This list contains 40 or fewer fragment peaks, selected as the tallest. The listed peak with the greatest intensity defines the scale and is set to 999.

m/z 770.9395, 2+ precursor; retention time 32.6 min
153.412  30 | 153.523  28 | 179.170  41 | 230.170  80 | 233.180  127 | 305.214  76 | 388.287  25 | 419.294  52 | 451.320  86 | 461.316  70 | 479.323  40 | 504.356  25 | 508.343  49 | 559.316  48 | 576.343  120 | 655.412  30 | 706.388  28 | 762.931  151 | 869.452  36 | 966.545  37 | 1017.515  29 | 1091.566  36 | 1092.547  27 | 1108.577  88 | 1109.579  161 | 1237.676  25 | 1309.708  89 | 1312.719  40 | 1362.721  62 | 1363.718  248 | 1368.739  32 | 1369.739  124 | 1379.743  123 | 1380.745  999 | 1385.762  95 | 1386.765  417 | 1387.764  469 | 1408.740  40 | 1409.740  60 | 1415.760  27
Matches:
  [TMTpro]-RDFYFGK[TMTpro] - high, 85%
Mods: a TMTpro tag on the N-terminus and a TMTpro tag on K7
Elemental formula: C61[13C]14H111N13[15N]4O17
Precursor error: -3.3 ppm
Explained intensity: 12%
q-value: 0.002
Neutral mass: 1539.864 Da
Order not fixed by the main ion series: F3-Y4
Peak identities:
- 305.214: whole tag
- 451.320: y1
- 461.316: b1
- 508.343: y2
- 559.316: b2-NH3
- 576.343: b2
- 655.412: y3
- 706.388: b3-NH3
- 869.452: b4-NH3

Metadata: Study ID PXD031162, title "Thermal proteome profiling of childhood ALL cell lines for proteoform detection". Material from Homo sapiens was analysed. Experimental condition: material: cells; health: childhood B cell precursor acute lymphoblastic leukemia; extract: soluble protein after heat treatment; fraction: 56. Digestion: trypsin. MS instrument: Q Exactive HF | fragmentation: HCD.